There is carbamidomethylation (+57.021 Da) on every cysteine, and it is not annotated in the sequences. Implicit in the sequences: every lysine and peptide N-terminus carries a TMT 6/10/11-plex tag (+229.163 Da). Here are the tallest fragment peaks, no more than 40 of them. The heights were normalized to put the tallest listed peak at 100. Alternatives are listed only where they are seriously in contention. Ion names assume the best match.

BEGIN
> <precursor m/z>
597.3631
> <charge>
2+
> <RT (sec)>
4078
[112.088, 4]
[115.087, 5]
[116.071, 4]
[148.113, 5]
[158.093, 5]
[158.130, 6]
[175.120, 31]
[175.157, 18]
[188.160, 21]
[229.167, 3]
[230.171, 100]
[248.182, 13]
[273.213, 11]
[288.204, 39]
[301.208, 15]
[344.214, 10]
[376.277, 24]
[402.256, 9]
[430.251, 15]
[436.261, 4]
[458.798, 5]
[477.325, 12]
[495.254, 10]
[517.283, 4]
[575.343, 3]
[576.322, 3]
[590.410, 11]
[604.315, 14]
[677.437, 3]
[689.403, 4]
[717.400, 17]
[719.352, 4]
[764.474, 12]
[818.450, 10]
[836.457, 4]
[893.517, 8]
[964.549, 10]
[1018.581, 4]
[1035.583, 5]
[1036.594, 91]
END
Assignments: 376.277 (y1); 477.325 (y2); 590.410 (y3); 677.437 (y4); 764.474 (y5); 893.517 (y6); 301.208 (b1); 430.251 (b2); 517.283 (b3); 604.315 (b4); 717.400 (b5); 818.450 (b6); 273.213 (a1); 402.256 (a2); 576.322 (a4); 689.403 (a5); 230.171 (tag ion)
Potential peptides:
* AESSLTK (prob. 99%)
Order taken from the database: none

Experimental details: enzyme=trypsin. Mass spectrometer used: Q Exactive HF.